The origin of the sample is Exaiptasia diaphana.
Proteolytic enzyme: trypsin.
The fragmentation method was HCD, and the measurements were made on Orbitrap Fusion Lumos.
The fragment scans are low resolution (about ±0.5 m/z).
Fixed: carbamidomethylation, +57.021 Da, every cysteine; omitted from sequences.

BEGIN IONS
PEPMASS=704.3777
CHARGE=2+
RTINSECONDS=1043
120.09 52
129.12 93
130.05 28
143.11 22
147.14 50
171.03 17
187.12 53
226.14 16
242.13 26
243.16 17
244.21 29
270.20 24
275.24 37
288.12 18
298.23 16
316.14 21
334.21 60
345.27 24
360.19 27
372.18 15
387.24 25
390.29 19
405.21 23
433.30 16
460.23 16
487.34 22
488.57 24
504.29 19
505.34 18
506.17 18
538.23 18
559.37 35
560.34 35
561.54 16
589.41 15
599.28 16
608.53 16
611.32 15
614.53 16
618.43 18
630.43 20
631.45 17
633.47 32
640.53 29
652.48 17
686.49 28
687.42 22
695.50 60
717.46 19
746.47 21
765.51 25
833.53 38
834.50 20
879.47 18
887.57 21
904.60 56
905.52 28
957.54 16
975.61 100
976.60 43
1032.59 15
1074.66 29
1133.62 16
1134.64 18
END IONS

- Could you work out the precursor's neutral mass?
  1406.741 Da, i.e. (m/z − 1.00728) × 2.

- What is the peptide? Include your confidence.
  EGFVAASIKDDKK
Confidence: 98%

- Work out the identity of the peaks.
  147.14 y1, 275.24 y2, 390.29 y3, 505.34 y4, 633.47 y5, 746.47 y6, 833.53 y7, 904.60 y8, 975.61 y9, 488.57 y9^2+, 1074.66 y10, 187.12 b2, 334.21 b3, 433.30 b4, 504.29 b5, 1133.62 b11, 129.12 y1-H2O, 487.34 y4-H2O, 887.57 y8-NH3, 957.54 y9-H2O, 316.14 b3-H2O, 405.21 a4, 695.50 prec-H2O^2+, 120.09 imm(F), 834.50 y7 iso1, 905.52 y8 iso1, 976.60 y9 iso1

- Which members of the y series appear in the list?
  y1, y2, y3, y4, y5, y6, y7, y8, y9 and y10.

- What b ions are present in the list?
  b2, b3, b4, b5 and b11.